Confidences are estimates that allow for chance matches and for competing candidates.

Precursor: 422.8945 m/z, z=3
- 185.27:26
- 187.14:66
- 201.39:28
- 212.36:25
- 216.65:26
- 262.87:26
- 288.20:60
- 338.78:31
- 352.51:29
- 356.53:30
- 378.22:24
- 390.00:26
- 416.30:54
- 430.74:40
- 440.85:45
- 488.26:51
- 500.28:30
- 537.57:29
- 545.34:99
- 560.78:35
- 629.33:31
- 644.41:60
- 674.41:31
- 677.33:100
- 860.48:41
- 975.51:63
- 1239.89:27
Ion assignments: 288.20: y2+ | 416.30: y3+ | 545.34: y4+ | 644.41: y5+ | 860.48: y7+ | 430.74: y7++ | 975.51: y8+ | 488.26: y8++ | 378.22: y6-H2O++ | 560.78: y9-H2O++
Proposed sequence: KYDSEVEKIR
ID confidence: almost certain
Modifications: none
Calculated mass: 1265.6616 Da
Error: +0.1 ppm
Intensity explained: 47%
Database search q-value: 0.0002
Taxon: Chlorobaculum tepidum

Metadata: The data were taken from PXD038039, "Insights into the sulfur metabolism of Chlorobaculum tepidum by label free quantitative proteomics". In terms of species, the sample is from Chlorobaculum tepidum TLS. Conditions of this sample: material: extracellular sulfur globules; time: 20 hours post incubation. The peptides come from proteins digested with trypsin. Fragmentation mode: HCD.